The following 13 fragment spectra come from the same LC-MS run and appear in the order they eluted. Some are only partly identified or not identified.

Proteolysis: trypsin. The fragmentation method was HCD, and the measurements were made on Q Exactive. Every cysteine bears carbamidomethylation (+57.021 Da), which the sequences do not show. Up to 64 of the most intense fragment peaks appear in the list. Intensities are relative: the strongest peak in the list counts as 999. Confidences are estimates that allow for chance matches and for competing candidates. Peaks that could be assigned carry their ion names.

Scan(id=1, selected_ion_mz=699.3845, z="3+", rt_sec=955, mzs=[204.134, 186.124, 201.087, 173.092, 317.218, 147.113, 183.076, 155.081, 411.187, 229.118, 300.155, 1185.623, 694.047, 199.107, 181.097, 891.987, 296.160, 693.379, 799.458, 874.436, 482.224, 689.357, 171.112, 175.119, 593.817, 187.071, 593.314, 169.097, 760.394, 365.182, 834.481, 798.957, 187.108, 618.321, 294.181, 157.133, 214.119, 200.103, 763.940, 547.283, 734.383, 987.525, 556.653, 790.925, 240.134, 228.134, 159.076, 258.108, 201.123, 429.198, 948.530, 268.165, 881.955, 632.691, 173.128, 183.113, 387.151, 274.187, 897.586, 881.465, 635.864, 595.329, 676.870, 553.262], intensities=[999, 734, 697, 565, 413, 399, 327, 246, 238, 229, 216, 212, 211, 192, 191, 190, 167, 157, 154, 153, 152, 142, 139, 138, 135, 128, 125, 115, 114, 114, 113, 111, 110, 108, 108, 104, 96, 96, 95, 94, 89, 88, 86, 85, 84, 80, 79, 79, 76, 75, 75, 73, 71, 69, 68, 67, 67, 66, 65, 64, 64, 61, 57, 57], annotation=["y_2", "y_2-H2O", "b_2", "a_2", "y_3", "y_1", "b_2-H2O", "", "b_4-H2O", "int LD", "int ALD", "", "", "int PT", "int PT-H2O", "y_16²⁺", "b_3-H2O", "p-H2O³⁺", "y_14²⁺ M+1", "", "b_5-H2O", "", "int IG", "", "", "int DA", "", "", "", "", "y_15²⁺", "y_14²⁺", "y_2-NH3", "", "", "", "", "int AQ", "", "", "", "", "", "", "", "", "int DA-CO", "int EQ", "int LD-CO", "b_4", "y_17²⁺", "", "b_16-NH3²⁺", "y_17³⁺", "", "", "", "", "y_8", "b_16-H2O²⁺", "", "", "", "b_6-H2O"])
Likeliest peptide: EALDAAQKEQDRPTLIIGK
Certainty: 90%

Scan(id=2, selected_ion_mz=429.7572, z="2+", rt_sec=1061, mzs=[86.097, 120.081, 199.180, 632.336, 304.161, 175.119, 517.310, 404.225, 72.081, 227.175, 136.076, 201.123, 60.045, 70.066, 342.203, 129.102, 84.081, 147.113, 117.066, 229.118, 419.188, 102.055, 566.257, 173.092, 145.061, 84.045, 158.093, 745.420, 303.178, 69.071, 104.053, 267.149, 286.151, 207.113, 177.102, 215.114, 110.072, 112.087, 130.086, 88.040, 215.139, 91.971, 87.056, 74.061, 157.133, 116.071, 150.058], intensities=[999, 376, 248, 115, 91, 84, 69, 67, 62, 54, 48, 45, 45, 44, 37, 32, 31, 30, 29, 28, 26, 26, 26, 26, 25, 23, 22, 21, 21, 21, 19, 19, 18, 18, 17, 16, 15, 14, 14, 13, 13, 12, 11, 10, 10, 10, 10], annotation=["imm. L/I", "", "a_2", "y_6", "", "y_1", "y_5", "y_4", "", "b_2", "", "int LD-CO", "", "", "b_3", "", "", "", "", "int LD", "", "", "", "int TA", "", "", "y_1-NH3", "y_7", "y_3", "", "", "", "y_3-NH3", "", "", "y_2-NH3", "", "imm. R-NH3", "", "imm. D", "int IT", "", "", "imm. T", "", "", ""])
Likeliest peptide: ILDITAGR
Certainty: 99%

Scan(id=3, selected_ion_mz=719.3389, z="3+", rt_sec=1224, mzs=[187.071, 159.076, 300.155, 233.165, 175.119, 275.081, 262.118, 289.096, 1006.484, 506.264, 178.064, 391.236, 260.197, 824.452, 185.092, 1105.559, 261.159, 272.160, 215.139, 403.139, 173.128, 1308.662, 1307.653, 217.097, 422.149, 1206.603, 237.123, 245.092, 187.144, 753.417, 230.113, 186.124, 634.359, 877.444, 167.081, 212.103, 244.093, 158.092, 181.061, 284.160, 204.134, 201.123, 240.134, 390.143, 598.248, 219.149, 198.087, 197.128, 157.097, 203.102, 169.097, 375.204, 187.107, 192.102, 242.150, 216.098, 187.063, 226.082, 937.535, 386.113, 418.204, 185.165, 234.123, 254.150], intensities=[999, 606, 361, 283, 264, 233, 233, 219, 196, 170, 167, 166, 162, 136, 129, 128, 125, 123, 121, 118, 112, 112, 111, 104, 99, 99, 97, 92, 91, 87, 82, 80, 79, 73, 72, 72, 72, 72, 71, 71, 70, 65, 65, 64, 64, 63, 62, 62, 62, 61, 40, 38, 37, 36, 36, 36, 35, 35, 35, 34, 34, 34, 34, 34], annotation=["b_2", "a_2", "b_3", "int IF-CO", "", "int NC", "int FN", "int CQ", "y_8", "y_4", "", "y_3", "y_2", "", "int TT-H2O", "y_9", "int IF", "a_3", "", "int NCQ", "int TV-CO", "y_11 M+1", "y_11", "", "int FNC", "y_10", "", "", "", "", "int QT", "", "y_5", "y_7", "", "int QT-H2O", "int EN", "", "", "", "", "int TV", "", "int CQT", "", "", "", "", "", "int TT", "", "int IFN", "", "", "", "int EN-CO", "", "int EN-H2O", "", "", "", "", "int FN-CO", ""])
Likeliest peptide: GEIFNCQTTVENEKDMLK
Certainty: 99%

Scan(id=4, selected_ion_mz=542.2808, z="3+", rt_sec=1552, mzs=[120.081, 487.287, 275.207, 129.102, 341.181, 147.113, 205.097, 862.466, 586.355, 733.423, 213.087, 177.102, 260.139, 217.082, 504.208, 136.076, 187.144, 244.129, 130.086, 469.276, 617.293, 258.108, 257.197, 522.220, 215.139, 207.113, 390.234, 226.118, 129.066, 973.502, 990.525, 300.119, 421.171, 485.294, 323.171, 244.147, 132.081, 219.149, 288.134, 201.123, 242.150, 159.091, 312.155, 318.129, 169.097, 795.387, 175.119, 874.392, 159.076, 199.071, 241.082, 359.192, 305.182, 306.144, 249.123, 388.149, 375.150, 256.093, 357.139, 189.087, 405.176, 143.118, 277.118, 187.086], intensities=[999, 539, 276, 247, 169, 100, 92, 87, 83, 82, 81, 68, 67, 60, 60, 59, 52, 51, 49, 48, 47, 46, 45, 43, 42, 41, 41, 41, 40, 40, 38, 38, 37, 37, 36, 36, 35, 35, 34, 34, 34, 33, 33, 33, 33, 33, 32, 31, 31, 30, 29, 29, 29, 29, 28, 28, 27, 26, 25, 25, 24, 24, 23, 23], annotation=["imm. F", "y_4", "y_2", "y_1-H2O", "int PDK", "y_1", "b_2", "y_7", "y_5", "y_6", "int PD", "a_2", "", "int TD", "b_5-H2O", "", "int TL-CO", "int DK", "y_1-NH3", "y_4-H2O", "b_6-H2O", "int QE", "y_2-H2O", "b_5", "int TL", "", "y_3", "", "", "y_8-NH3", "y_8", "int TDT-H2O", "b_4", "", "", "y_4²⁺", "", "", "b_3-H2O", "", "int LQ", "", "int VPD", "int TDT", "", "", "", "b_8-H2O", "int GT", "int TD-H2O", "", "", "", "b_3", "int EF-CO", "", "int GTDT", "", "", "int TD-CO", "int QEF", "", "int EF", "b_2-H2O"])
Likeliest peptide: FGTDTLQEFVPDKK
Certainty: 99%

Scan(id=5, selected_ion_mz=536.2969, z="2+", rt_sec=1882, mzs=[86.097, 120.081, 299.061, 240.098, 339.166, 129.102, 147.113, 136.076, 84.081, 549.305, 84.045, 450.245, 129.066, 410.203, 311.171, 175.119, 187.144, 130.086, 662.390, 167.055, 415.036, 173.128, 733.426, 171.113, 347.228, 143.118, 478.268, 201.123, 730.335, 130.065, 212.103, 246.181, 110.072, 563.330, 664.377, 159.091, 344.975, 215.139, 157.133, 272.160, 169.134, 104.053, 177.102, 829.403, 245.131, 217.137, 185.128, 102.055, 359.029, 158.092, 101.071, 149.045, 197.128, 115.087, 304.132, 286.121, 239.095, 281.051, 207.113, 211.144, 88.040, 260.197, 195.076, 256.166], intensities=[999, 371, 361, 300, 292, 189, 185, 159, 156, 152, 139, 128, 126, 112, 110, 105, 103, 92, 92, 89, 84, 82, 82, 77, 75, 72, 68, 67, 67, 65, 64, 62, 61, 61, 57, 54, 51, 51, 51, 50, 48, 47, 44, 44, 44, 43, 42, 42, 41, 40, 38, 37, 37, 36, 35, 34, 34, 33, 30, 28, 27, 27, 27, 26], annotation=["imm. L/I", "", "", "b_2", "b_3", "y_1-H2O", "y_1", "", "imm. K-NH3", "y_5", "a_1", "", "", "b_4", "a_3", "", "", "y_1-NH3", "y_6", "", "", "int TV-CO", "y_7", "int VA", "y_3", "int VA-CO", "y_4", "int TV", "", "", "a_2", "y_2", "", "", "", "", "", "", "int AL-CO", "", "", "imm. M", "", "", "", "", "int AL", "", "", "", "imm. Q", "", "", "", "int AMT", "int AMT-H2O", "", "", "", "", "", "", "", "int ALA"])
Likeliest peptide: (pyro)-QQVALAMTVK
Certainty: 99%

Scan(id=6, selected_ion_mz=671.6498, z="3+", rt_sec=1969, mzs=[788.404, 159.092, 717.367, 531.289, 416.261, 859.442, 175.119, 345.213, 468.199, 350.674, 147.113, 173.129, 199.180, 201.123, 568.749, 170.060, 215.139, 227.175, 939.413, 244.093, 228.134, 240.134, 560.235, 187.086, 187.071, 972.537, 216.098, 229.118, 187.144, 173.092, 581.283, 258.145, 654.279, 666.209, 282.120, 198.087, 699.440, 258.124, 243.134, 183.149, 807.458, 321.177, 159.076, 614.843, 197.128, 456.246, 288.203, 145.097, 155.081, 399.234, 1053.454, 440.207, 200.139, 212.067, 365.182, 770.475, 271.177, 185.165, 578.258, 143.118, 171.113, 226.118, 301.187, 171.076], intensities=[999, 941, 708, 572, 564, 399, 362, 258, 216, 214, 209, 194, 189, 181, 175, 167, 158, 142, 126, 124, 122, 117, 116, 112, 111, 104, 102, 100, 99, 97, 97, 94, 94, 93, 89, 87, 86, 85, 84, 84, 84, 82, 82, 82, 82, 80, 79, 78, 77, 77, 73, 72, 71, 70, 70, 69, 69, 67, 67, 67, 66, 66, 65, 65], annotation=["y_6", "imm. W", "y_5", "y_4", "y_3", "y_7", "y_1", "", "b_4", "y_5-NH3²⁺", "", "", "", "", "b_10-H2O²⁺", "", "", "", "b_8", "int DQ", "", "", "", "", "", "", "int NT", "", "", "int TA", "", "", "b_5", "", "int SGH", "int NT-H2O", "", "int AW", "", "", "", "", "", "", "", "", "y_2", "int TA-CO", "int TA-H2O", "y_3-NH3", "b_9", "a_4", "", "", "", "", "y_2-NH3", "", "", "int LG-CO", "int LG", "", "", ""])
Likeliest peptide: WSGHWLGDNTAAWDQLR
Certainty: 99%

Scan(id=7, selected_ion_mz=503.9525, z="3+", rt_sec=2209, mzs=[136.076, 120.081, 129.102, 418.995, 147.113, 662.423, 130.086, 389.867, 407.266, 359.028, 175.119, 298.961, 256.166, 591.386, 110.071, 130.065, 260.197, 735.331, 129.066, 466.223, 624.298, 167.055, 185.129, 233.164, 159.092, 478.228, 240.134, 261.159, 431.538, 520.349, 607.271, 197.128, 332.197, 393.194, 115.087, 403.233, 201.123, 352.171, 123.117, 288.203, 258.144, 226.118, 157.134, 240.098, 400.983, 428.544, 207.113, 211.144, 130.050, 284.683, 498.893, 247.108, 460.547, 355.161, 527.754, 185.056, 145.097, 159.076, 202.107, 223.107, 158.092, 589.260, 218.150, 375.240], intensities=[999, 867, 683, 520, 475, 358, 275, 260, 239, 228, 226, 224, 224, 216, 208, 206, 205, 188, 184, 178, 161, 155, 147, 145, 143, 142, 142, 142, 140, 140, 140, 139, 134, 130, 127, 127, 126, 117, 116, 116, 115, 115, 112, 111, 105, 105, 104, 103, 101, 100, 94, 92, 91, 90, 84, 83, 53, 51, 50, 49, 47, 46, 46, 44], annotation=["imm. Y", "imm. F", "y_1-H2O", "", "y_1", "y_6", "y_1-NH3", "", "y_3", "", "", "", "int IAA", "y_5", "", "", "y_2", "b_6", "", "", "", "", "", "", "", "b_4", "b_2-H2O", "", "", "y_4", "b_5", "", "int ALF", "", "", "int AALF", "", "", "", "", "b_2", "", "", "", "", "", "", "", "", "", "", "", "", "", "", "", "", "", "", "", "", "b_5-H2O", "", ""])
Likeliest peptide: KEGYEQIAALFLK
Certainty: 90%

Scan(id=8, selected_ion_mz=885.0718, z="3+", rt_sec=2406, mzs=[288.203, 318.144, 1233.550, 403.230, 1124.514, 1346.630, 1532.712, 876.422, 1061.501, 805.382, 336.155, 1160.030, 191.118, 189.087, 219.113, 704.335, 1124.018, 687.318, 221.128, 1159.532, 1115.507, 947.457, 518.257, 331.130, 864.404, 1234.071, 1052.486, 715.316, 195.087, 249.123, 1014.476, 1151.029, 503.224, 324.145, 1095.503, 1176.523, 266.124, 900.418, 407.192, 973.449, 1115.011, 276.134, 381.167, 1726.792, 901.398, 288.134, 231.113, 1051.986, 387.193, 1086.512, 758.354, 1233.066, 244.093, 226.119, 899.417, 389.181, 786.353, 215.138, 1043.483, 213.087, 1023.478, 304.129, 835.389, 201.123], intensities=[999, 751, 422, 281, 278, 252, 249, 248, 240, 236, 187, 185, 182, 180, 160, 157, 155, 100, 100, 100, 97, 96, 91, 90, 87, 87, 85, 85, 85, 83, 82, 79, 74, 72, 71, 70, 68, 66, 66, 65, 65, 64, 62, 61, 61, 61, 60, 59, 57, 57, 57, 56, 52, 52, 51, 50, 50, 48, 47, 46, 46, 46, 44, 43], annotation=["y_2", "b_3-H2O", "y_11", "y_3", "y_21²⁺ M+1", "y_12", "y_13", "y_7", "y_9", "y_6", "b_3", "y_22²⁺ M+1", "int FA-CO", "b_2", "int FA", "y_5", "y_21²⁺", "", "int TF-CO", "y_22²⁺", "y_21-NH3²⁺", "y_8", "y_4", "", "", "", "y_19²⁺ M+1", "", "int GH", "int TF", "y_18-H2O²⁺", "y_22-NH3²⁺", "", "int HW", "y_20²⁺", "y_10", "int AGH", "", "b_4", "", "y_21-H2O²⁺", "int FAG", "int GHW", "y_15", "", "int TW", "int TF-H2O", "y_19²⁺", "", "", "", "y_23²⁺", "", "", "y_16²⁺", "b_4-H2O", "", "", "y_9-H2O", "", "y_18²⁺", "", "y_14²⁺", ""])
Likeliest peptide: STFAGSGTFAGHWLGDNAATWDDLR
Certainty: 99%

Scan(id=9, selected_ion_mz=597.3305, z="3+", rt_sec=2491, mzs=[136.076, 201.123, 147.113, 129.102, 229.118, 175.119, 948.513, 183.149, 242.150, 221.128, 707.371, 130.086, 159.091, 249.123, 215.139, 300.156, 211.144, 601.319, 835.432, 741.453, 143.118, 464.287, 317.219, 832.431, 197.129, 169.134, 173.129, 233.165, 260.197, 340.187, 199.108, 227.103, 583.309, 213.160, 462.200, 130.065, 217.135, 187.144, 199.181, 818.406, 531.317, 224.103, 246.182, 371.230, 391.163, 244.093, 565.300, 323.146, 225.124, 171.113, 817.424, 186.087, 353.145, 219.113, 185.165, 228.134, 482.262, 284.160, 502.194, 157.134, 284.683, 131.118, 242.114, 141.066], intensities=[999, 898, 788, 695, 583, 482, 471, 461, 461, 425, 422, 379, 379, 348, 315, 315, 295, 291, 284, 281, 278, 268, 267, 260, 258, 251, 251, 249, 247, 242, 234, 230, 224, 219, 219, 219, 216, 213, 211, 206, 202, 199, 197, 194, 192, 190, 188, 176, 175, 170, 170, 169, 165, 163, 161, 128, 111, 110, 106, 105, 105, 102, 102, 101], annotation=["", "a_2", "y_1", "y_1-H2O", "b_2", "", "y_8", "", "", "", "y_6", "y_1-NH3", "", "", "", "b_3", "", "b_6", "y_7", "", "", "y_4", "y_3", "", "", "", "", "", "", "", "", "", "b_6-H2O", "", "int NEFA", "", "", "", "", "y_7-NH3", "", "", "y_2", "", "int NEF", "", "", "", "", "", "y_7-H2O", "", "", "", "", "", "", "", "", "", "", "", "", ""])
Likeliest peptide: VEASTLIQLQNEFAVK
Certainty: 99%

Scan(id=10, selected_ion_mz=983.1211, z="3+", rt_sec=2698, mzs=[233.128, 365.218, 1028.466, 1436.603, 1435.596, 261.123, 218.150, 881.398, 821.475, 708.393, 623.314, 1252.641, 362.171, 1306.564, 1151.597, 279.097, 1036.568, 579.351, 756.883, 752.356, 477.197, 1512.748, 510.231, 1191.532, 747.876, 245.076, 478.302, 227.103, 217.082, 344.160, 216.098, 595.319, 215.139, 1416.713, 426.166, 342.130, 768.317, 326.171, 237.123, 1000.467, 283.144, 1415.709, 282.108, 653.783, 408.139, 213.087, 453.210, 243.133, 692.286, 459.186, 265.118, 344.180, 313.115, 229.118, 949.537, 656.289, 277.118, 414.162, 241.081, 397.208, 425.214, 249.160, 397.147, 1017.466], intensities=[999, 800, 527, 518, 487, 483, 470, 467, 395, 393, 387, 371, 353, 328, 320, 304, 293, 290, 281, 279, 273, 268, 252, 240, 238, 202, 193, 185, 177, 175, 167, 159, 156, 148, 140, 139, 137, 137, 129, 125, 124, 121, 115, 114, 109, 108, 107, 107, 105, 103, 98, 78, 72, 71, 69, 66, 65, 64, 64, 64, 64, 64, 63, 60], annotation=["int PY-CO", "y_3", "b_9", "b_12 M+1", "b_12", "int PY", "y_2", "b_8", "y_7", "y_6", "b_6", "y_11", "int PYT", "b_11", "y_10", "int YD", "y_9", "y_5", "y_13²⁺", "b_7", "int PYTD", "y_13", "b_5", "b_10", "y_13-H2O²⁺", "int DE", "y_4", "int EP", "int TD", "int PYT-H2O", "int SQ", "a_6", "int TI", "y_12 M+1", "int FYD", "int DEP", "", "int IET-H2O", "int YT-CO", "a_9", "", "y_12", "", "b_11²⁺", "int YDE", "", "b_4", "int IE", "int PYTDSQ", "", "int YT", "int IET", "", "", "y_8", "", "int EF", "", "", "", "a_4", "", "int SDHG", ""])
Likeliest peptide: LSDHGIEEFYDEPYTDSQIETIFAK
Certainty: 99%

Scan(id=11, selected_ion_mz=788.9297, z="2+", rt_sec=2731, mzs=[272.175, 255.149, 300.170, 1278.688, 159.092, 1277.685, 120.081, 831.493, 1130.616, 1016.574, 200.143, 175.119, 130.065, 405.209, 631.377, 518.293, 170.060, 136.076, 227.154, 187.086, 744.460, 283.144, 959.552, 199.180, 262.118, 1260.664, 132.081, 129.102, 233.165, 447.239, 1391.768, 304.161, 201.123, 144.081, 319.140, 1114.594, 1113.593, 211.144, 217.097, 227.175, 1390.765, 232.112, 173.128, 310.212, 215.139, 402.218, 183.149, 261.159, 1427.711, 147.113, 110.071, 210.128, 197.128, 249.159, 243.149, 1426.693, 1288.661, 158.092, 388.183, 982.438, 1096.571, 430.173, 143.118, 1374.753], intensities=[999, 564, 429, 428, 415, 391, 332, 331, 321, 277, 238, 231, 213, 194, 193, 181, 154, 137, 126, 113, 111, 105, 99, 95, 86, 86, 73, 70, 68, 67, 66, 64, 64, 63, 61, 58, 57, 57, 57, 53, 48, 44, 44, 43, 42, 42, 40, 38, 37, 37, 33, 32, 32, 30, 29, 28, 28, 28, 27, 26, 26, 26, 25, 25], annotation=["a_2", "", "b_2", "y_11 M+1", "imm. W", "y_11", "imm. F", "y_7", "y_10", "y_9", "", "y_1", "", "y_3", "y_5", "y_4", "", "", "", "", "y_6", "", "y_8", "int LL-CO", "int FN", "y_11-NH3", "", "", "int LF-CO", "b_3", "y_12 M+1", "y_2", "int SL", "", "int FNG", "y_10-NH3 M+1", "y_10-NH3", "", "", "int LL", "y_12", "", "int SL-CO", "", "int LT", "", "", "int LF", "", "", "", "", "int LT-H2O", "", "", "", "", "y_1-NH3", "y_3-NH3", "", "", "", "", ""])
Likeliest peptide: WLFNGQSLLLTER
Certainty: 99%

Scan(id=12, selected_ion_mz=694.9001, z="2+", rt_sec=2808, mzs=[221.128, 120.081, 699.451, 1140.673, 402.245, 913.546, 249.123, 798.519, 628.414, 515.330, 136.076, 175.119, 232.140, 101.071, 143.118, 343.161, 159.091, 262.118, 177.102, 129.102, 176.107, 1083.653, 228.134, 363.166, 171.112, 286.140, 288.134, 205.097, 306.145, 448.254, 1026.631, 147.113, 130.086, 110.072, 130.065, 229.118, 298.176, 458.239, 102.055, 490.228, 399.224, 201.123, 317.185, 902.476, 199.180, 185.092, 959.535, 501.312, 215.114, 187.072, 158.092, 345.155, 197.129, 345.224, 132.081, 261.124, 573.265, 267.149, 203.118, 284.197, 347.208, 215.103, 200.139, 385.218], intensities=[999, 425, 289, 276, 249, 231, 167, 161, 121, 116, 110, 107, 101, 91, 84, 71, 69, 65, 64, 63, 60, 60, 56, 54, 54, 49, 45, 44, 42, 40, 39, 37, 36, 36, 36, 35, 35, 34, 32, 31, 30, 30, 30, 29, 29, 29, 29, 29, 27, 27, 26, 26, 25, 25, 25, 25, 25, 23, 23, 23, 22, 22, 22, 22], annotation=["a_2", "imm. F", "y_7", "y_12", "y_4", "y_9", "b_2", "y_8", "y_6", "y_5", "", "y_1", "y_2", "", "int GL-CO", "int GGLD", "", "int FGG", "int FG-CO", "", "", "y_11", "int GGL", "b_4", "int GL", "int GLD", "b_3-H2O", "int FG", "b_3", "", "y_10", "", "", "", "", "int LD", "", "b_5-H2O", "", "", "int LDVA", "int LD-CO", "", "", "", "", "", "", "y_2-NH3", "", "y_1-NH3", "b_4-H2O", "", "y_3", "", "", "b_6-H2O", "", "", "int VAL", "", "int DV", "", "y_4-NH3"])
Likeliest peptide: TFGGLDVALIGIGR
Certainty: 40%
Runners-up: TFGGLDVALLGIGR (40%); TFGGLDVAILGIGR (15%)
These differ only by I and L, which have the same mass.

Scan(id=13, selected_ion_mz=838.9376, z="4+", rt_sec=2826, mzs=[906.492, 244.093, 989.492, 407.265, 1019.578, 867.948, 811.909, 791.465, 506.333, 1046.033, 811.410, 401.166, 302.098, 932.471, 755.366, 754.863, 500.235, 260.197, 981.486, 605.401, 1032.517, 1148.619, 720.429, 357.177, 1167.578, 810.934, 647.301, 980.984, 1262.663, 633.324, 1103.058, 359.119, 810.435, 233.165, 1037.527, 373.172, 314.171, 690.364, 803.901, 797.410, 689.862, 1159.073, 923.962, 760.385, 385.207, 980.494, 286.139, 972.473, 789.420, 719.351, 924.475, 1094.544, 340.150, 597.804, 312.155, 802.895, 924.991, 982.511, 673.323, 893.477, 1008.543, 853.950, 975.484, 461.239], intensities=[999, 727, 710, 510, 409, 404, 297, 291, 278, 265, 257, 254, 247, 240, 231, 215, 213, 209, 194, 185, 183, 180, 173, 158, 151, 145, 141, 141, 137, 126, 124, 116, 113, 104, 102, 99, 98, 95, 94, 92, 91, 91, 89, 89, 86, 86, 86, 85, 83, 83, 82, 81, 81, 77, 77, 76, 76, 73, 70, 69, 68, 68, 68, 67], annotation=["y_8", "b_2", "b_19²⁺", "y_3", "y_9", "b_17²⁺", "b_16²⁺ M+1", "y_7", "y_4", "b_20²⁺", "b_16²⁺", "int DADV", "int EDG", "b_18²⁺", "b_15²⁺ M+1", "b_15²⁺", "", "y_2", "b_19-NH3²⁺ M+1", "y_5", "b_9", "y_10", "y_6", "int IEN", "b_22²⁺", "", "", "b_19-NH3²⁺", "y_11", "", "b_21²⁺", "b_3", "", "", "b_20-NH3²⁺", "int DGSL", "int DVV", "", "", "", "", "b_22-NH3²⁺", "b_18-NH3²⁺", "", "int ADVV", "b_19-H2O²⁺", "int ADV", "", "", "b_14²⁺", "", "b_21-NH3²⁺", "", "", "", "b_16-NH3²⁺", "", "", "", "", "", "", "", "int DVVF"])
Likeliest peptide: NEDGSLLFRPGGHGALIENLNEIDADVVFIK
Certainty: 99%